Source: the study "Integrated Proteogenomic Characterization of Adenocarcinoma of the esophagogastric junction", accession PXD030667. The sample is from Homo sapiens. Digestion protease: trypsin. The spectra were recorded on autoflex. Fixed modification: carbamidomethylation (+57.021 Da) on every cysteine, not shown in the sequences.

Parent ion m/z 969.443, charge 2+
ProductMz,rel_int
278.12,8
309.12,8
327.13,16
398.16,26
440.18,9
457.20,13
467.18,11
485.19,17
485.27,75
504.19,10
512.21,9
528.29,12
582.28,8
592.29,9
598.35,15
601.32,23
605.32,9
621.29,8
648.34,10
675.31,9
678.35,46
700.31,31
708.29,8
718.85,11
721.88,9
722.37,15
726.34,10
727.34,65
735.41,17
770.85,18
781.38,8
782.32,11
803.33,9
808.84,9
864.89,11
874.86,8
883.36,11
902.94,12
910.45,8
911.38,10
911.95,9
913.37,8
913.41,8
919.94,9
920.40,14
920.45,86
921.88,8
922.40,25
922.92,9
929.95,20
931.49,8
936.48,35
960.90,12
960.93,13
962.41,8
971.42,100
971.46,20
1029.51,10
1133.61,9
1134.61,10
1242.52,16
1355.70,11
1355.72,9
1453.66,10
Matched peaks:
485.27  y5
598.35  y6
735.41  y7
936.48  y9
1453.66  y14
727.34  y14 2+
770.85  y15 2+
327.13  b3
398.16  b4
485.19  b5
601.32  y12-H3PO4 2+
1355.70  y14-H3PO4
678.35  y14-H3PO4 2+
721.88  y15-H3PO4 2+
309.12  b3-H2O
467.18  b5-H2O
708.29  b8-H3PO4
1242.52  b13-H3PO4
457.20  a5
920.45  precursor-H3PO4 2+
960.93  precursor-NH3 2+
648.34  int. PVNSHL
722.37  y15-H3PO4 2+ iso1
Candidate: (pyro)-QNTASPGS(ph)PVNSHLPGSPK
P(correct): 0.98
Modified residues: cyclisation to pyroglutamate on the N-terminus and phosphorylation on S8 | Formula: C79H125N24O31P | Organism: Homo sapiens | Neutral mass: 1936.871 Da | Residues whose order the peaks leave open: Q1-T3, P6-V10, N11-S12, P15-K19